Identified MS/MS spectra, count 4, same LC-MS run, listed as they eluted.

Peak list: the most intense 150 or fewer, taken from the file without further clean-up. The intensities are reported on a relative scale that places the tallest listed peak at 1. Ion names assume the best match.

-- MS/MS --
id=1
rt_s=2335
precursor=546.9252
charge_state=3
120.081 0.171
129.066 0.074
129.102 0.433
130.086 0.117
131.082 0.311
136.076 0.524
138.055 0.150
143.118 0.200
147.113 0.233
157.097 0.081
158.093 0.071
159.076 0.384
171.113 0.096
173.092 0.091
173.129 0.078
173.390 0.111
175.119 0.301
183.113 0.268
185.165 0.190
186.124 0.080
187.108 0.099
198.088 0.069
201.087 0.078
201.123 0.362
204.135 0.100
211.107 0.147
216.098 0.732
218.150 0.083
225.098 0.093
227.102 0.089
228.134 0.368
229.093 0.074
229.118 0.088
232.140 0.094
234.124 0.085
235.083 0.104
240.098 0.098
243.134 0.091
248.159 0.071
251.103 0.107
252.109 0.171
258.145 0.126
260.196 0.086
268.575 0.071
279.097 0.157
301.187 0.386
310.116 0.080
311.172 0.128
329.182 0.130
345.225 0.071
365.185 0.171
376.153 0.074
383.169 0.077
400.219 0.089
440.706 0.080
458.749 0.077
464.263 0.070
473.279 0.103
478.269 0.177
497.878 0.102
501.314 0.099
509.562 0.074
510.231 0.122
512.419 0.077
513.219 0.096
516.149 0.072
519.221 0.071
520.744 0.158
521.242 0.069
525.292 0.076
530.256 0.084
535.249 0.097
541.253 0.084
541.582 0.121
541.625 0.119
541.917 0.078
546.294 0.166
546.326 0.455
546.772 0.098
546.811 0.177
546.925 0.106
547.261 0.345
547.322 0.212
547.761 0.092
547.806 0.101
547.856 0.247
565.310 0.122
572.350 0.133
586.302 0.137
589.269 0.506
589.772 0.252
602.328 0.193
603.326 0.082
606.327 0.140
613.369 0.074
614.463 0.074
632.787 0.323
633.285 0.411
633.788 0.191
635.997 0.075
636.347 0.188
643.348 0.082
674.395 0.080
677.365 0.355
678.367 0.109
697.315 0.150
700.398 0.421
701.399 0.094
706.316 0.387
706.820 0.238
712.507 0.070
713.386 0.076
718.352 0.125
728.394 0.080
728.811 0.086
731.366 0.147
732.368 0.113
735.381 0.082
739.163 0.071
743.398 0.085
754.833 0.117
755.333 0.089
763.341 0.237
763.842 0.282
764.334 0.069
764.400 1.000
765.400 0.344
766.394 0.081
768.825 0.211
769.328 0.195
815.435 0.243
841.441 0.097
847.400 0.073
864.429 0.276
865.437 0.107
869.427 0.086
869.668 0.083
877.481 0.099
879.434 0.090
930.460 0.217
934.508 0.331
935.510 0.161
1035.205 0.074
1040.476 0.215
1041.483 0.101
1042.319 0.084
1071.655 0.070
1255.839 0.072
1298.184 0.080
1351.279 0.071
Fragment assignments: 589.27 y10^2; 633.29 y11^2 isotope; 706.32 y12^2; 228.13 b2; 632.79 y11^2; 175.12 y1; 763.84 y13^2 isotope; 589.77 y10^2 isotope; 706.82 y12^2 isotope; 763.34 y13^2; 1040.48 y9; 602.33 y5; 633.79 y11^2 2nd isotope; 120.08 F immonium; 520.74 y9^2; 697.32 y12-H2O^2; 211.11 b2-NH3; 731.37 y6; 754.83 y13-NH3^2; 732.37 y6 isotope; 546.93 precursor^3; 473.28 y4; 1041.48 y9 isotope; 232.14 y2; 755.33 y13-NH3^2 isotope; 541.25 precursor-NH3^3; 603.33 y5 isotope; 310.12 internal HGD; 158.09 y1-NH3; 519.22 b9^2; 345.23 y3; 521.24 y9^2 isotope
Possible sequences:
  LNFSHGDHEEQLGR - 99%
Cleavages seen: 11 of 13 | Neutral mass: 1637.754 Da
Likely also present: EVGGNATAFAR (2+, m/z 546.78): 229.12 b2; 464.26 y4; 565.31 y5; 636.35 y6; 864.43 y9

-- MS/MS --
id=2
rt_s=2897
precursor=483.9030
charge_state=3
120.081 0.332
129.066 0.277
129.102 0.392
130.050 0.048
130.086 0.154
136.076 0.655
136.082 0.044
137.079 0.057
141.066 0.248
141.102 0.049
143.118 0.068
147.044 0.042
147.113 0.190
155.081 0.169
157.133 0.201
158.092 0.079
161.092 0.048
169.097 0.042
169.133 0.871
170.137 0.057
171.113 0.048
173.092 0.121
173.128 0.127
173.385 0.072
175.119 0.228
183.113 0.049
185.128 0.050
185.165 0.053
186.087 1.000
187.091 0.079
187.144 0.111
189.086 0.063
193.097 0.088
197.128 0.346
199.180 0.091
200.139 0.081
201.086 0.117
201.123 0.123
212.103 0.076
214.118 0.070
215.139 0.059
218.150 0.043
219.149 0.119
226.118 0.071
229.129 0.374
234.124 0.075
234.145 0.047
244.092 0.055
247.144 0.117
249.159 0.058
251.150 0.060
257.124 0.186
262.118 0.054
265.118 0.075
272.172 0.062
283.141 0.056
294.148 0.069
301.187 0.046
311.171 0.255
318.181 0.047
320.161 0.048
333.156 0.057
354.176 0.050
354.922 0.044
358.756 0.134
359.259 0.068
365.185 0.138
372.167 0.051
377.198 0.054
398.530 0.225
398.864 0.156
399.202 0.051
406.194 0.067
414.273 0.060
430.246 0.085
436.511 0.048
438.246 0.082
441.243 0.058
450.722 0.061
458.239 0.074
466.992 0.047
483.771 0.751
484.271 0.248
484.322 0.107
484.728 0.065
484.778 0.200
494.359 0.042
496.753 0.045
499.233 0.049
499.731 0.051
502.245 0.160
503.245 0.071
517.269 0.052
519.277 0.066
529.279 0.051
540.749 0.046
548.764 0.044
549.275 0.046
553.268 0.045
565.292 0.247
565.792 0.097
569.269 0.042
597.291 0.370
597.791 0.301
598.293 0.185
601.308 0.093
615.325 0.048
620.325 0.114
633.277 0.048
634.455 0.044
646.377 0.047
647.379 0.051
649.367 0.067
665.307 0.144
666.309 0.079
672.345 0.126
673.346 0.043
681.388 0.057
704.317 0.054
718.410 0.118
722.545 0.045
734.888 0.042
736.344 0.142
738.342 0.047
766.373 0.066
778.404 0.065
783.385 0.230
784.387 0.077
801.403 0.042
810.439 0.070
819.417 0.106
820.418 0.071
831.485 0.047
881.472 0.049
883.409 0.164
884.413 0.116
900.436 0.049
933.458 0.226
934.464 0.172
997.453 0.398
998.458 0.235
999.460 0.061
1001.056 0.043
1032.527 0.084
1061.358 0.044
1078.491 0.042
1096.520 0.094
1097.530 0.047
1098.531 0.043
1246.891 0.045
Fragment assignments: 186.09 b3; 136.08 Y immonium; 997.45 y8; 129.10 y1-H2O; 229.13 a4; 597.29 y10^2; 120.08 F immonium; 597.79 y10^2 isotope; 129.07 b2; 311.17 internal PVN; 565.29 y10-CH4SO^2; 998.46 y8 isotope; 933.46 y8-CH4SO; 147.11 y1; 257.12 b4; 598.29 y10^2 2nd isotope; 934.46 y8-CH4SO isotope; 883.41 y7; 502.25 y4; 130.09 y1-NH3; 665.31 y5; 736.34 y6; 365.19 y3; 672.35 y6-CH4SO; 884.41 y7 isotope; 819.42 y7-CH4SO; 565.79 y10-CH4SO^2 isotope; 1096.52 y9; 601.31 y5-CH4SO; 1032.53 y9-CH4SO; 438.25 y4-CH4SO; 187.09 b3 isotope; 158.09 a3; 666.31 y5 isotope; 458.24 internal PVNF; 226.12 internal GAP; 503.25 y4 isotope; 820.42 y7-CH4SO isotope; 294.15 y2; 999.46 y8 2nd isotope; 333.16 y5^2; 137.08 Y immonium isotope; 283.14 internal GGAP; 499.73 y8^2 isotope; 529.28 internal PVNFA; 372.17 internal AYH; 354.18 b5; 499.23 y8^2; 1097.53 y9 isotope; 549.28 b7-H2O; 301.19 y3-CH4SO; 548.76 y9^2; 1098.53 y9 2nd isotope; 673.35 y6-CH4SO isotope
Possible sequences:
  AGGAPVNFAYHAM[Oxidation]K - 99%
Cleavages seen: 12 of 13 | Neutral mass: 1448.687 Da

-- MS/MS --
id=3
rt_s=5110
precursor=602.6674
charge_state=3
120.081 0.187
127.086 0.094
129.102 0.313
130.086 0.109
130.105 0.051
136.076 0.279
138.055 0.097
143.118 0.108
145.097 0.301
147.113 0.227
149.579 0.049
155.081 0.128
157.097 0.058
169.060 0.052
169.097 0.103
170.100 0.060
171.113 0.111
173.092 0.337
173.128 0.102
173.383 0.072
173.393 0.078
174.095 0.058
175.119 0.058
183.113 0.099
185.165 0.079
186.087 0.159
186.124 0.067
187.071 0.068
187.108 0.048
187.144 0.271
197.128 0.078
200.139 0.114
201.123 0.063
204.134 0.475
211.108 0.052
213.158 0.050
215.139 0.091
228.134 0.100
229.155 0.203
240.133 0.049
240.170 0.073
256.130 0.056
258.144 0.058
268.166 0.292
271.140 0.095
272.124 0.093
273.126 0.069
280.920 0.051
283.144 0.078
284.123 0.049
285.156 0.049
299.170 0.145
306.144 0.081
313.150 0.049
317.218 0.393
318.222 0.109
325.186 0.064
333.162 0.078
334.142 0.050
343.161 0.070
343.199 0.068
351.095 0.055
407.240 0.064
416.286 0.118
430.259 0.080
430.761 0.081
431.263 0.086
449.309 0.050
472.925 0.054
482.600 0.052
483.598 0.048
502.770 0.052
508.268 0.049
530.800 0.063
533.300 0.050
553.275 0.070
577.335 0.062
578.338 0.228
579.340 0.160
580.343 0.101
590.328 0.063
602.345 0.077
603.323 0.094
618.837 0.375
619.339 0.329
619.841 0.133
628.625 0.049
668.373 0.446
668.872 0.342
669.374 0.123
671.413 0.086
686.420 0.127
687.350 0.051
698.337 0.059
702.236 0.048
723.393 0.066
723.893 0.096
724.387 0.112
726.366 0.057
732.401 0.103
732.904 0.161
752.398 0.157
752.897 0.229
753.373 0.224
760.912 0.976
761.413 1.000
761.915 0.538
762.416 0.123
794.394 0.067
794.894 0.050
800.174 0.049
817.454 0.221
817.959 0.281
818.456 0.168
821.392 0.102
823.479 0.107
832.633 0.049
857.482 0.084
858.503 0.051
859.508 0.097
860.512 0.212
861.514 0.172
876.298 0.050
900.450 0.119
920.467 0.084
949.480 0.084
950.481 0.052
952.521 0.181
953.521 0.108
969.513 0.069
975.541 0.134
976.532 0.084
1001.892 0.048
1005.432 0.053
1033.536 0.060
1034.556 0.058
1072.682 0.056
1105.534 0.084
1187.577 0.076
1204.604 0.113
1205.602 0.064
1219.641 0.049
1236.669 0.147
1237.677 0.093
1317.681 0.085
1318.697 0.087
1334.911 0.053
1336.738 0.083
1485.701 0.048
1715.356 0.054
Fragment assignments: 761.41 y15^2 isotope; 760.91 y15^2; 761.92 y15^2 2nd isotope; 204.13 y2; 668.37 y13^2; 317.22 y3; 618.84 y12^2; 668.87 y13^2 isotope; 173.09 b2; 619.34 y12^2 isotope; 129.10 y1-H2O; 145.10 a2; 268.17 b3-H2O; 817.96 y16^2 isotope; 752.90 y15-NH3^2 isotope; 147.11 y1; 817.45 y16^2; 952.52 y9; 818.46 y16^2 2nd isotope; 732.90 y14^2 isotope; 752.40 y15-NH3^2; 1236.67 y12; 299.17 internal IGQ; 619.84 y12^2 2nd isotope; 155.08 b2-H2O; 686.42 y7; 669.37 y13^2 2nd isotope; 762.42 y15^2 3rd isotope; 416.29 y4; 130.09 y1-NH3; 318.22 y3 isotope; 953.52 y9 isotope; 823.48 y8; 732.40 y14^2; 723.89 y14-NH3^2; 271.14 internal VGN; 1237.68 y12 isotope; 343.20 b4; 186.12 y2-H2O; 723.39 y14-H2O^2; 325.19 b4-H2O; 590.33 y11^2; 130.11 y1-H2O isotope; 687.35 b14-NH3^2; 533.30 y10^2; 1219.64 y12-NH3; 285.16 internal GQV; 187.11 y2-NH3
Possible sequences:
  ATIGQVGNIEHGNVVIGK - 99%
Cleavages seen: 14 of 17 | Neutral mass: 1804.980 Da

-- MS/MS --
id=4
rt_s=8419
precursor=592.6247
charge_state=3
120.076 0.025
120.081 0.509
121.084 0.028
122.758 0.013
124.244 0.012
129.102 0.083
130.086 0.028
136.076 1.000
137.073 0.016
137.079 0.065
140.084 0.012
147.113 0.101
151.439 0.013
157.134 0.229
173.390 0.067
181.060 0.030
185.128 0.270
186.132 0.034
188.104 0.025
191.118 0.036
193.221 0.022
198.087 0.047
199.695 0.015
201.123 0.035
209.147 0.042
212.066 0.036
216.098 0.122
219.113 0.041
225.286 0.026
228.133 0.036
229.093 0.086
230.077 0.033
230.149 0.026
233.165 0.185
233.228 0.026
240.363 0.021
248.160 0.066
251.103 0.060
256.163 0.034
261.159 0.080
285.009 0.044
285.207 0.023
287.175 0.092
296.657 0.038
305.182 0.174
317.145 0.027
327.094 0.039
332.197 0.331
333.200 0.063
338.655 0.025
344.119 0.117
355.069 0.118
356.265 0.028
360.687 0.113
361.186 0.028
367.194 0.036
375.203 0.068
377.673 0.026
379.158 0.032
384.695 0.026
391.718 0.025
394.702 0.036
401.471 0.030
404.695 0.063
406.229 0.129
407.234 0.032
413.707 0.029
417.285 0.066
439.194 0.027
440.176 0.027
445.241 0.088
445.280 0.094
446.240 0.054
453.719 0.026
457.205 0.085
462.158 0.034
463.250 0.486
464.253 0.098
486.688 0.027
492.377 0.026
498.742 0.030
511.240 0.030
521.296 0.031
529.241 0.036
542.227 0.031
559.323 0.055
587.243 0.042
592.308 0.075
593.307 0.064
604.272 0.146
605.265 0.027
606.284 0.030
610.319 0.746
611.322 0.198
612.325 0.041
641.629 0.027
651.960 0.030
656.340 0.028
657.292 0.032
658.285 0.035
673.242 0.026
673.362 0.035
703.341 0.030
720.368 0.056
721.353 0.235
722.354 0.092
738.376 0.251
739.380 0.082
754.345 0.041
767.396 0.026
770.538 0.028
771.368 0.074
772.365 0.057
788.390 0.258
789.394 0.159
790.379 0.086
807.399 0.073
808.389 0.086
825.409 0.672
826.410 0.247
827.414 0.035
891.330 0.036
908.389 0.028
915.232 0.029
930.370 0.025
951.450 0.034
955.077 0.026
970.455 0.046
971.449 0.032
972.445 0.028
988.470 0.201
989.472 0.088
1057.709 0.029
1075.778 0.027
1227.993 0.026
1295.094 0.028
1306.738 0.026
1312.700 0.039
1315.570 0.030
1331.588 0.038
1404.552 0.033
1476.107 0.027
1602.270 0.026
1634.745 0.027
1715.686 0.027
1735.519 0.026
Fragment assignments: 136.08 Y immonium; 610.32 y6; 825.41 y8; 120.08 F immonium; 463.25 y5; 332.20 b3; 185.13 b2; 788.39 b7; 738.38 y7; 826.41 y8 isotope; 721.35 y7-NH3; 157.13 a2; 988.47 y9; 611.32 y6 isotope; 233.17 internal FL-CO; 305.18 y3; 789.39 b7 isotope; 406.23 y4; 216.10 internal SQ; 344.12 internal NND; 360.69 y7-H2O^2; 147.11 y1; 464.25 y5 isotope; 445.28 b4; 287.18 y3-H2O; 722.35 y7-NH3 isotope; 989.47 y9 isotope; 445.24 y5-H2O; 808.39 y8-NH3; 229.09 internal NN; 457.21 internal LNND; 129.10 y1-H2O; 739.38 y7 isotope; 261.16 internal FL; 771.37 b7-NH3; 807.40 y8-H2O; 375.20 internal FLN; 248.16 y2; 417.29 a4; 137.08 Y immonium isotope; 333.20 b3 isotope; 404.70 y8-NH3^2; 251.10 internal YS; 772.37 b7-NH3 isotope; 720.37 y7-H2O; 559.32 b5; 446.24 internal AFLN; 198.09 internal SQ-H2O; 970.46 y9-H2O; 612.33 y6 2nd isotope; 219.11 internal AF; 296.66 y6-H2O^2; 1331.59 y12; 191.12 internal AF-CO; 228.13 internal LN; 673.36 b6; 827.41 y8 2nd isotope; 186.13 b2 isotope; 951.45 b8; 230.08 internal ND; 657.29 y12-H2O^2; 379.16 internal YSQ; 407.23 y4 isotope; 130.09 y1-NH3; 361.19 y7-H2O^2 isotope; 121.08 F immonium isotope; 656.34 b6-NH3; 317.15 internal GTGT; 230.15 y2-H2O; 188.10 internal SQ-CO
Possible sequences:
  LAFLNNDYSQFGTGTK - 99%
Cleavages seen: 14 of 15 | Neutral mass: 1774.852 Da

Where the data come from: Label-free metaproteomics of stool microbes from healthy volunteers and ulcerative colitis patients, run in parallel with 16S rRNA sequencing, to find proteins differing between the groups. A subset of samples was also enriched with a biotinylated fluorophosphonate probe to profile active serine hydrolases. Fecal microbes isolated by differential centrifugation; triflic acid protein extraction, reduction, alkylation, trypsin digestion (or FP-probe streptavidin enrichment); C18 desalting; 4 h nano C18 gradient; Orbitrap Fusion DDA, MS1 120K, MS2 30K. Conditions of this sample: organism: human gut microbiota; material: fecal microbes (stool). The digesting enzyme was trypsin. Setup: Orbitrap Fusion, HCD.